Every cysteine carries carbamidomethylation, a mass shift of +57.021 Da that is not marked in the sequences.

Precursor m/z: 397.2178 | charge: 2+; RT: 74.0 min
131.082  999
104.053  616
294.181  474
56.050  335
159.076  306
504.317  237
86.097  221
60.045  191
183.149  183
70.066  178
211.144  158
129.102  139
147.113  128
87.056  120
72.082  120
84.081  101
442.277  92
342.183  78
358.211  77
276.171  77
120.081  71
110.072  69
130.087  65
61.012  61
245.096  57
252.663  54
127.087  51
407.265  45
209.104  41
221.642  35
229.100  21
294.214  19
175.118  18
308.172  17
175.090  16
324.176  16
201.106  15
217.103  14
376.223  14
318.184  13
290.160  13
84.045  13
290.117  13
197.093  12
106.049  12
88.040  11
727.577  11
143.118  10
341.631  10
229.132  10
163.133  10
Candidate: SAMPIFK (0.99)
Modified residues: none
Formula: C37H60N8O9S
Calculated mass: 792.4204 Da
Mass error: +0.8 ppm
Matched intensity: 79%
Bonds covered: 5 of 6
From protein: Triosephosphate isomerase (tpiA, P56076)
Protein positions: 11-17
Protein's organism: Helicobacter pylori
Order taken from the database: S1-A2
Peak labels: 60.045 = a1 | 70.066 = immonium P | 84.081 = immonium K-NH3 | 86.097 = immonium L/I | 104.053 = immonium M | 120.081 = immonium F | 129.102 = y1-H2O | 130.087 = y1-NH3 | 131.082 = a2 | 147.113 = y1 | 159.076 = b2 | 183.149 = internal PI-CO | 201.106 = internal MP-CO | 211.144 = internal PI | 229.100 = internal MP | 252.663 = y4++ | 276.171 = y2-H2O | 290.117 = b3 | 294.181 = y2 | 318.184 = y5++ | 342.183 = internal MPI | 358.211 = internal PIF | 407.265 = y3 | 504.317 = y4

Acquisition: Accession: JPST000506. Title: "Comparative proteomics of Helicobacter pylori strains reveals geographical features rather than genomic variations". Conditions of this sample: organism: Helicobacter pylori. Enzyme used for proteolysis: trypsin.